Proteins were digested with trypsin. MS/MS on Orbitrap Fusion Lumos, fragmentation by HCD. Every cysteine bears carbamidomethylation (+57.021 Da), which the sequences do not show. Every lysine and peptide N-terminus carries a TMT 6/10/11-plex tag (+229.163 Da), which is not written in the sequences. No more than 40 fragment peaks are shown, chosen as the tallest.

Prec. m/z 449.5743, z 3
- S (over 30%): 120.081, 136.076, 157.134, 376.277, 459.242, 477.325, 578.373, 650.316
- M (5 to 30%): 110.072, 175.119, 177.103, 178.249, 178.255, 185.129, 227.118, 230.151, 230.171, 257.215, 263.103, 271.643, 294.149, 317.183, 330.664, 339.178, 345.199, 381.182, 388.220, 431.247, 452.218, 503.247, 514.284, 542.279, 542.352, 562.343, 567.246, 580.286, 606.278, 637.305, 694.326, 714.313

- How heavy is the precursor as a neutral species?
  1345.701 Da, which is the difference m/z − 1.00728 multiplied by 3.

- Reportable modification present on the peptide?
  Yes, the peptide bears oxidation on M3.

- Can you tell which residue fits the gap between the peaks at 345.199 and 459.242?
  The observed gap, 114.043, agrees with the residue mass of asparagine (N), 114.043.

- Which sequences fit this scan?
  DNM(ox)YTTK (secure)

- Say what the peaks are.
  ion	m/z
y1	376.28
y2	477.33
y3	578.37
b1	345.20
b2	459.24
b3	606.28
b3-CH4SO	542.28
a2	431.25
immonium Y	136.08
intact tag	230.17

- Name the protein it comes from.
  Threonine--tRNA ligase (thrS, B8FZH0), residues 315 to 321.

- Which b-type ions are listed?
  b1, b2 and b3.